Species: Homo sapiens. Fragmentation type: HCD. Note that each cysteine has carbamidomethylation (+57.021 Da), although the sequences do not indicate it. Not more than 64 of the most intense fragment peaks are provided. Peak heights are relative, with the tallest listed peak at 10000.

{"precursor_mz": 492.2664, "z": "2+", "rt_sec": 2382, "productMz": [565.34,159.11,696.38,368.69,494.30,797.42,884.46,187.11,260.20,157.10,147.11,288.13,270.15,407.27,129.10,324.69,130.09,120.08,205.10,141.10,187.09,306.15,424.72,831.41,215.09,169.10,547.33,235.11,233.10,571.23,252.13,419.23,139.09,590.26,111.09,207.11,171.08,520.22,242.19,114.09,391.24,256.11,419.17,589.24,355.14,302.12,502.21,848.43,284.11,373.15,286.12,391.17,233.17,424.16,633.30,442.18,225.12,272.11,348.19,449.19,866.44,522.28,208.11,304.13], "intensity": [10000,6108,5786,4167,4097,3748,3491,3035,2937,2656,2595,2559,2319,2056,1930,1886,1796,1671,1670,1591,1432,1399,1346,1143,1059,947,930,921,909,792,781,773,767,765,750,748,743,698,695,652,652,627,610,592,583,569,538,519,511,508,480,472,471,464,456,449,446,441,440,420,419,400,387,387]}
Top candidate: VSTMASFLK, probability 99%
Chemical formula: C44H74N10O13S; Calculated mass: 982.5158 Da; Error: +2.5 ppm; Explained intensity: 69%; Cleavages seen: 8 of 8; Protein match: Drebrin-like protein (DBNL, Q9UJU6); Location: 101-109; Stretches of unproven order: none
Fragment assignments: 120.08 Imm-F, 129.10 y1-H2O, 130.09 y1-NH3, 147.11 y1, 159.11 a2, 169.10 b2-H2O, 187.11 b2, 205.10 internal TM-CO, 207.11 internal SF-CO, 215.09 internal TM-H2O, 233.10 internal TM, 235.11 internal SF, 242.19 y2-H2O, 260.20 y2, 270.15 b3-H2O, 286.12 internal TMA-H2O, 288.13 internal ASF-H2O, 304.13 internal TMA, 306.15 internal ASF, 348.19 internal SFL, 407.27 y3, 419.23 internal ASFL, 494.30 y4, 547.33 y5-H2O, 565.34 y5, 696.38 y6, 797.42 y7, 866.44 y8-H2O, 884.46 y8